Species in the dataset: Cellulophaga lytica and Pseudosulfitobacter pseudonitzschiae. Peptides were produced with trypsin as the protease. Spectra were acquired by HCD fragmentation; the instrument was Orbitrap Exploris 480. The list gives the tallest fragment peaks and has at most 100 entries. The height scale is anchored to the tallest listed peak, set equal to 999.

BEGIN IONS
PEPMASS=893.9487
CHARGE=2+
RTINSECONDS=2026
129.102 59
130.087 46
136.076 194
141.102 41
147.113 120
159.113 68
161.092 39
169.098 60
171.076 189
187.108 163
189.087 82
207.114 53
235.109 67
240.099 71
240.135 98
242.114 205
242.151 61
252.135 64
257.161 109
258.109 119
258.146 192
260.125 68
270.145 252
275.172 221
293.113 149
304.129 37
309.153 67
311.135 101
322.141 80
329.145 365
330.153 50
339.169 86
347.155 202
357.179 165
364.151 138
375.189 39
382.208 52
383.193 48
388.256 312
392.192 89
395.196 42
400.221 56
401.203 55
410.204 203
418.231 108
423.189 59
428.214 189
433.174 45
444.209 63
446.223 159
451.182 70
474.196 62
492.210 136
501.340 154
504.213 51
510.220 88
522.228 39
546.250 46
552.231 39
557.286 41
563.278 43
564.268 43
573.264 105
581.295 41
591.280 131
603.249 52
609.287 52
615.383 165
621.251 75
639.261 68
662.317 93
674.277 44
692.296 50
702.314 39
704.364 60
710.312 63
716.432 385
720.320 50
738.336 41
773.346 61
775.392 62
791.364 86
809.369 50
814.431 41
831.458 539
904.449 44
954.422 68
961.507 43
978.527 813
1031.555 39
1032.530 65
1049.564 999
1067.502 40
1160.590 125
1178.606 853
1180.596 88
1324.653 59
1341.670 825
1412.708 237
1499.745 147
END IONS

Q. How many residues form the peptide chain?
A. Residue count: 16.

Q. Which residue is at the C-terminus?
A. Lysine, written K.

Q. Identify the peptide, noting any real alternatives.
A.
  VSTSAYEAFDTNLLQK, probability 99%

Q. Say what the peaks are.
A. y1-H2O = 129.102, y1-NH3 = 130.087, Y immonium = 136.076, y1 = 147.113, a2 = 159.113, internal ST-CO = 161.092, b2-H2O = 169.098, internal ST-H2O = 171.076, b2 = 187.108, internal ST = 189.087, internal AY-CO = 207.114, internal AY = 235.109, internal TSA-H2O = 242.114, internal LQ = 242.151, y2-H2O = 257.161, y2-NH3 = 258.146, internal TSA = 260.125, b3-H2O = 270.145, y2 = 275.172, internal YE = 293.113, internal SAY-H2O = 304.129, internal SAY = 322.141, internal STSA = 347.155, b4-H2O = 357.179, internal AYE = 364.151, b4 = 375.189, y3 = 388.256, a5 = 418.231, internal TSAY = 423.189, b5-H2O = 428.214, internal DTNL = 444.209, b5 = 446.223, internal SAYE = 451.182, y4 = 501.340, y10-NH3++ = 581.295, b6-H2O = 591.280, b6 = 609.287, y5 = 615.383, y6 = 716.432, b7-H2O = 720.320, b7 = 738.336, b8-H2O = 791.364, b8 = 809.369, y7-NH3 = 814.431, y7 = 831.458, y8-NH3 = 961.507, y8 = 978.527, y9-H2O = 1031.555, y9-NH3 = 1032.530, y9 = 1049.564, y10-H2O = 1160.590, y10 = 1178.606, y11-NH3 = 1324.653, y11 = 1341.670, y12 = 1412.708, y13 = 1499.745

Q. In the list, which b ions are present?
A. b2, b4, b5, b6, b7 and b8.

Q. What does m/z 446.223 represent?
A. Ion b5 is the peak at m/z 446.223: the first 5 residues (VSTSA), charge 1+.